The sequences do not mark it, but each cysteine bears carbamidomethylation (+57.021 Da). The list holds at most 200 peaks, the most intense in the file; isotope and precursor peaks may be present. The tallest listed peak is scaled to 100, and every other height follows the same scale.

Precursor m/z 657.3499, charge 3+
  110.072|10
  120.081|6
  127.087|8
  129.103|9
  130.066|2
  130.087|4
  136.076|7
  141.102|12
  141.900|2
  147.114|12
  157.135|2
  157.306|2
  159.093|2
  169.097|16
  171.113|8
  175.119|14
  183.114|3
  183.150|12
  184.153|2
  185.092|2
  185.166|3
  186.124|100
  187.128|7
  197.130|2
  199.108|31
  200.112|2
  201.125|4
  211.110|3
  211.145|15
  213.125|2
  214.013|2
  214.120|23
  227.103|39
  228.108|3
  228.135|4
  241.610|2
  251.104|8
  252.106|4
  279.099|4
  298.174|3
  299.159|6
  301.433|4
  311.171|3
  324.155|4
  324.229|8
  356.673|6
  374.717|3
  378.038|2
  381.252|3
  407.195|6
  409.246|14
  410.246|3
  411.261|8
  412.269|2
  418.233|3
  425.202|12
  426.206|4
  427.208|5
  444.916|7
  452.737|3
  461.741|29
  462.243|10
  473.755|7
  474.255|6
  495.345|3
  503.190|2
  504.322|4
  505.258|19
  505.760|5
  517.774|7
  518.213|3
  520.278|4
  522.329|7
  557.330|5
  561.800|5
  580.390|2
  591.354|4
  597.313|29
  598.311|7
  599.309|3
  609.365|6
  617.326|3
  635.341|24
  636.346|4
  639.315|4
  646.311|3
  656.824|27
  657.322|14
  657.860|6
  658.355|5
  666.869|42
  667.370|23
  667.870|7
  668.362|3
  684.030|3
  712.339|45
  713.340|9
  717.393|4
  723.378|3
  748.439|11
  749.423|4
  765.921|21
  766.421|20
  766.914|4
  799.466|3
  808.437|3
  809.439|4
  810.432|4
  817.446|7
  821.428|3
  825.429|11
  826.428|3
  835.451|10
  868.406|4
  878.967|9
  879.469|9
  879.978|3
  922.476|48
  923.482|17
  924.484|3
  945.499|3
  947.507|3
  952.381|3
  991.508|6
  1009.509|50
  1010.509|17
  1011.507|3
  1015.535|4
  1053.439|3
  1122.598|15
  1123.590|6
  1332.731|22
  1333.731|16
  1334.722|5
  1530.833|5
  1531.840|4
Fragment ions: a2 186.124 | y9 1009.509 | y8 922.476 | y6 712.339 | y12 2+ 666.869 | int. PE 227.103 | int. PT 199.108 | y8 2+ 461.741 | y5 597.313 | int. PEPTPL 635.341 | b2 214.120 | y12 2+ iso1 667.370 | y12 1332.731 | y14 2+ 765.921 | y14 2+ iso1 766.421 | y9 2+ 505.258 | y8 iso1 923.482 | y9 iso1 1010.509 | y12 iso1 1333.731 | int. PL 211.145 | y10 1122.598 | int. PTPL 409.246 | y1 175.119 | int. PEPT 425.202 | int. PL-CO 183.150 | y7 825.429 | y8 2+ iso1 462.243 | imm. H 110.072 | y6 iso1 713.340 | y16 2+ 878.967 | y16 2+ iso1 879.469 | int. PLI 324.229 | int. GI 171.113 | int. PLIS 411.261 | y5 iso1 598.311 | a2 iso1 187.128 | int. PTPLI 522.329 | y12 2+ iso2 667.870 | y6 2+ 356.673 | int. PTPLIS 609.365 | y5 2+ 299.159 | y3 427.208 | y9 2+ iso1 505.760 | y14 1530.833 | y10 2+ 561.800 | int. PEPTPL iso1 636.346 | int. IS 201.125 | int. PEP 324.155 | y13 2+ 717.393 | int. PEPT iso1 426.206 | y14 iso1 1531.840 | int. PTPL iso1 410.246 | y5 iso2 599.309 | int. PE iso1 228.108 | int. ISP 298.174 | int. IS-H2O 183.114 | y15-H2O 2+ 821.428 | y8 iso2 924.484 | y7 iso1 826.428 | b3 311.171 | y8-H2O 2+ 452.737 | y9 iso2 1011.507 | int. SP 185.092 | int. PT iso1 200.112 | int. PL-CO iso1 184.153 | int. VP 197.130 | int. PLIS iso1 412.269
Candidate peptides: {"NVPEPTPLISPLN[Deamidated]GIHDR": 0.99}
Monoisotopic mass: 1969.0269 Da
Share of listed intensity explained: 72%
From protein: Beta-galactosidase-1-like protein precursor (glb1l, F1QXE8)

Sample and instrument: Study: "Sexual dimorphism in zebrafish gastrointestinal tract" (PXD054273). The biological source of the sample is Danio rerio. Recorded for this sample: material: gastrointestinal tract. The protease here was trypsin. Which instrument and fragmentation? Q Exactive HF and HCD.